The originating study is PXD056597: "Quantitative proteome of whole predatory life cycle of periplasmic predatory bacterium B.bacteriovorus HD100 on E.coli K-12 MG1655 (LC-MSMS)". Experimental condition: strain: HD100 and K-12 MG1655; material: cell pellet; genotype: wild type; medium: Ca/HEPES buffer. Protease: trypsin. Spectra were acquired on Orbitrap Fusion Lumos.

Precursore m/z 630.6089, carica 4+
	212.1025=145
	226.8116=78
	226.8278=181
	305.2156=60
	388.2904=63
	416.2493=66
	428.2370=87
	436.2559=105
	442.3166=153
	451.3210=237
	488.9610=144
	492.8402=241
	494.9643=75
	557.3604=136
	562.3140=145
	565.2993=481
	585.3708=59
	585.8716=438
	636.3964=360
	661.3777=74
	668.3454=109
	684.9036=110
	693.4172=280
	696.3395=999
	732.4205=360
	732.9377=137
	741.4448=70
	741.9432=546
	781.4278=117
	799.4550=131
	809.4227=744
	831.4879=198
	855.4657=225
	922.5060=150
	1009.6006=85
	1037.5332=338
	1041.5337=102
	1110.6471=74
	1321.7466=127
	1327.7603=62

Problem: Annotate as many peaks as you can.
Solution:
- int PN, 212.10
- intact tag, 305.22
- b1, 436.26
- y2^2+, 442.32
- y1, 451.32
- y3^2+, 492.84
- y8^3+, 494.96
- y4^2+, 557.36
- b2, 565.30
- y5^2+, 585.87
- y6^2+, 636.40
- a3, 668.35
- y7-17^2+, 684.90
- y7^2+, 693.42
- b3, 696.34
- y8-18^2+, 732.94
- y8^2+, 741.94
- a4, 781.43
- y9^2+, 799.46
- b4, 809.42
- b5, 922.51
- b6, 1037.53

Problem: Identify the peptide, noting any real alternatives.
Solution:
1. [+304.2071]-MEMLIDPNTGETK[+304.2071]K[+304.2071], secure